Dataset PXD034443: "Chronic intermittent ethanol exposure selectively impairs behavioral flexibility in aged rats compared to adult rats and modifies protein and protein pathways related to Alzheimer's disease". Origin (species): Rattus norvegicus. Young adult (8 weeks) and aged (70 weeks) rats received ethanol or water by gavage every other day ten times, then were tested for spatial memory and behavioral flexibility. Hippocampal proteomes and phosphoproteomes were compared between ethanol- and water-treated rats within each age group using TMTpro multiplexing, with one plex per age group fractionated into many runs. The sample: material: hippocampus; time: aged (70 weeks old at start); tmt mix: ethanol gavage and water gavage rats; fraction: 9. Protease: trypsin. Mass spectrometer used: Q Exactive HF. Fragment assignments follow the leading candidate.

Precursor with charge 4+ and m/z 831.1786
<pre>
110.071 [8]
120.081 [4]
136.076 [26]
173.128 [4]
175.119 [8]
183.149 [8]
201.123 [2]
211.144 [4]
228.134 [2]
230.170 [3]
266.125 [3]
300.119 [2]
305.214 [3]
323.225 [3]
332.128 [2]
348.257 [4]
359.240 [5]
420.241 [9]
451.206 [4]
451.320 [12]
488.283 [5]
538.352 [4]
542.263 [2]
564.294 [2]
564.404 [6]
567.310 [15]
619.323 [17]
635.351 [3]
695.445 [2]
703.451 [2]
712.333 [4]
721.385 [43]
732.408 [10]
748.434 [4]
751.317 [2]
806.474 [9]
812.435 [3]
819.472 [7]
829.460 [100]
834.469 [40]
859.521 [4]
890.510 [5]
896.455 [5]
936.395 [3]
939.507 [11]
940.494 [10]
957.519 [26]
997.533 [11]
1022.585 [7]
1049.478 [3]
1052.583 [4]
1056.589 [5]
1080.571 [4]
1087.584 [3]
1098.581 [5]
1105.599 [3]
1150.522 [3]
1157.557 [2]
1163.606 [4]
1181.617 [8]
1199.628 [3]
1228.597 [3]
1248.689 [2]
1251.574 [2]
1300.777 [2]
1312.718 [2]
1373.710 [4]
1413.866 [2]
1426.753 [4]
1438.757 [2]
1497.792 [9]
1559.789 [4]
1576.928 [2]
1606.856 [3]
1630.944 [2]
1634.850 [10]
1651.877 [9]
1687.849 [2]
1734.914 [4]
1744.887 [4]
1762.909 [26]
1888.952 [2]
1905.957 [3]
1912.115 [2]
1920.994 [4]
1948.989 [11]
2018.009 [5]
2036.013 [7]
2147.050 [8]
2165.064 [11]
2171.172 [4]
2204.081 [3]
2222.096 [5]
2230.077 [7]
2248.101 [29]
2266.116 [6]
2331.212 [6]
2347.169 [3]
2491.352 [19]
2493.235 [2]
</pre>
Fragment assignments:
175.119	y1
359.240	y3
488.283	y4
619.323	y5
732.408	y6
829.460	y7
957.519	y8
1056.589	y9
1373.710	y12
1559.789	y13
1687.849	y14
420.241	b1
567.310	b2
721.385	b4
834.469	b5
997.533	b6
1098.581	b7
1199.628	b8
1312.718	b9
1426.753	b10
1497.792	b11
1634.850	b12
1762.909	b13
1948.989	b14
2036.013	b15
2165.064	b16
2266.116	b17
2493.235	b19
812.435	y7-NH3
939.507	y8-H2O
940.494	y8-NH3
1080.571	b7-H2O
1181.617	b8-H2O
1744.887	b13-H2O
2018.009	b15-H2O
2147.050	b16-H2O
2248.101	b17-H2O
2347.169	b18-H2O
806.474	a5
1606.856	a12
1734.914	a13
1920.994	a14
173.128	internal-TV-CO
183.149	internal-PI-CO
201.123	internal-TV
211.144	internal-PI
228.134	internal-IN
266.125	internal-HQ
332.128	internal-MEA
451.206	internal-NAHQ
542.263	internal-PIMEA
110.071	imm H
120.081	imm F
136.076	imm Y
305.214	cleaved tag
Likeliest peptide: [+304.2071]-DFPGIYTTINAHQWSETVQPIMEALR
Est. probability: 0.99
PTMs: a TMTpro tag on the N-terminus
Chemical formula: C144[13C]7H230N36[15N]2O44S
Error: +0.9 ppm
Intensity explained: 76%
Bond coverage: 23 of 25
Measured neutral mass: 3320.685 Da
Order not fixed by the main ion series: P3-G4, A24-L25